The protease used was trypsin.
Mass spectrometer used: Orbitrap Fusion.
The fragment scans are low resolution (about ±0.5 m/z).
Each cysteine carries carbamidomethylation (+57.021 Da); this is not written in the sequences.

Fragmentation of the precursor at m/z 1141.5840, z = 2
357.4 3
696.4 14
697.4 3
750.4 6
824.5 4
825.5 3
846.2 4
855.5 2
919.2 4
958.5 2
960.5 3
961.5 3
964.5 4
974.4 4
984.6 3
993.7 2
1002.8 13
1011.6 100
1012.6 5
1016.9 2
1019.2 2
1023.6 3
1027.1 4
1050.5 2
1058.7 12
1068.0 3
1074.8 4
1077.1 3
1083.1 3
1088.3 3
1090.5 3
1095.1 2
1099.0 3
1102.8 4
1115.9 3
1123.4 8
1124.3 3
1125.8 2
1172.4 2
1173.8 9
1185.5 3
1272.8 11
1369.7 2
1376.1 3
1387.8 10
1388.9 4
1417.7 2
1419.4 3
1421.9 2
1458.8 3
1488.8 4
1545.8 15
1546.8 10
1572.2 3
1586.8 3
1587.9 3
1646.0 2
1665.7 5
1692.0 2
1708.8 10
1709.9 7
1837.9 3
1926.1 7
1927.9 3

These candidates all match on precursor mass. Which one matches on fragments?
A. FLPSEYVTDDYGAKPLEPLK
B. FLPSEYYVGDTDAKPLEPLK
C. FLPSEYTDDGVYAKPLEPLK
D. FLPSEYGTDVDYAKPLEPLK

Answer: D

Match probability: 0.99
Fragment annotation:
357.4,y3+
696.4,y6+
697.4,y6+ isotope
824.5,y7+
1002.8,y18-H2O++
1011.6,y18++
1058.7,y9+
1173.8,y10+
1272.8,y11+
1387.8,y12+
1388.9,y12+ isotope
1458.8,b13+
1488.8,y13+
1545.8,y14+
1546.8,y14+ isotope
1586.8,b14+
1587.9,b14+ isotope
1665.7,b15-H2O+
1692.0,y15-NH3+
1708.8,y15+
1709.9,y15+ isotope
1837.9,y16+
1926.1,b17+